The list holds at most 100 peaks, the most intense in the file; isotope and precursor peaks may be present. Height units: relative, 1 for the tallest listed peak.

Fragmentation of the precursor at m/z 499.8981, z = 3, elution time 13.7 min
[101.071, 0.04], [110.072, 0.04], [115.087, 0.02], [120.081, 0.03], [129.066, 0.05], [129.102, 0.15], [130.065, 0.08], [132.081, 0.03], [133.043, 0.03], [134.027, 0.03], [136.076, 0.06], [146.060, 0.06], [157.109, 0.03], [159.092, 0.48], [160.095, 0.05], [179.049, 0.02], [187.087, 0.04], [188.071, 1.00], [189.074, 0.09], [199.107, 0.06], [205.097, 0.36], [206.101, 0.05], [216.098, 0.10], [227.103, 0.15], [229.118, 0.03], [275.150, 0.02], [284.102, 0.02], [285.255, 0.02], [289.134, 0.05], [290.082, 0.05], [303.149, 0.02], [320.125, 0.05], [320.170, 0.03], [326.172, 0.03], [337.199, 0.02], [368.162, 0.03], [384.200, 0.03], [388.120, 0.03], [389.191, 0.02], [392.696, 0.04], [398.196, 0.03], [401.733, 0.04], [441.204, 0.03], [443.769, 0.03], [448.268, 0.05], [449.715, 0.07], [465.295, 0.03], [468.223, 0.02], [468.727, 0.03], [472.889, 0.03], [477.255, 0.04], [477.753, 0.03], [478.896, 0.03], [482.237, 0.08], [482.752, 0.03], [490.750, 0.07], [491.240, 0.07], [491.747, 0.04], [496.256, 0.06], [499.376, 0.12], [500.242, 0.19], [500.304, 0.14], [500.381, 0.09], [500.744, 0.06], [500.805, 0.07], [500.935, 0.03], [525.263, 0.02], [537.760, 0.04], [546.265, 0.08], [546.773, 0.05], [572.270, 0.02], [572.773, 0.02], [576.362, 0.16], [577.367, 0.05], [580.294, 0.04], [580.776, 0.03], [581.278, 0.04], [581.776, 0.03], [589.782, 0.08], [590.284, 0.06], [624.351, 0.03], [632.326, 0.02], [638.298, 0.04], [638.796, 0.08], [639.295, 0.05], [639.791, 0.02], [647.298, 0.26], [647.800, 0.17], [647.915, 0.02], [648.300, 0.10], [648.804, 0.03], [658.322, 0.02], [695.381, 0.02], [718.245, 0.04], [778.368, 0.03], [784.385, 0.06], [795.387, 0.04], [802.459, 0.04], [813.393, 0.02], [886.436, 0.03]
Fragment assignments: 133.043 C(cam) immonium, 136.076 Y immonium, 159.092 W immonium, 160.095 W immonium 13C, 187.087 y1-H2O, 205.097 y1, 206.101 y1 13C, 303.149 b2-NH3, 320.125 y2, 320.170 b2, 401.733 b6++, 448.268 b3, 537.760 b8-NH3++, 546.265 b8++, 576.362 b4, 577.367 b4 13C, 580.776 b9-H2O++, 581.278 b9-NH3++, 581.776 b9-NH3++ 13C, 589.782 b9++, 590.284 b9++ 13C, 638.298 b10-H2O++, 647.298 b10++, 647.800 b10++ 13C, 648.300 b10++ 13C2, 648.804 b10++ 13C3, 802.459 b6
Rank 1: RYKKPEC[Carbamidomethyl]Q[Deamidated]SDW
Posterior probability: 0.98
Also possible: none in contention
Calculated monoisotopic mass: 1496.6718 Da | Share of listed intensity explained: 35% | Backbone bonds with an ion: 7 of 10 | Stretches of unproven order: R1-Y2, P5-E6, C7-Q8

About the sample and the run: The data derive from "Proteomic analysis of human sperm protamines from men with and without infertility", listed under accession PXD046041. The material is from Homo sapiens. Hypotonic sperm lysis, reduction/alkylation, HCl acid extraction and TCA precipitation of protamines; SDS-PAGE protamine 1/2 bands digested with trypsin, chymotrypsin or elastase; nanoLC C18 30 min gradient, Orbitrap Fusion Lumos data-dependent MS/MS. Recorded for this sample: material: sperm; extract: acid-extracted protamines, gel bands of protamine 1 and 2. Proteins were cut into peptides with chymotrypsin. The mass spectrometer used for acquisition was Orbitrap Fusion Lumos.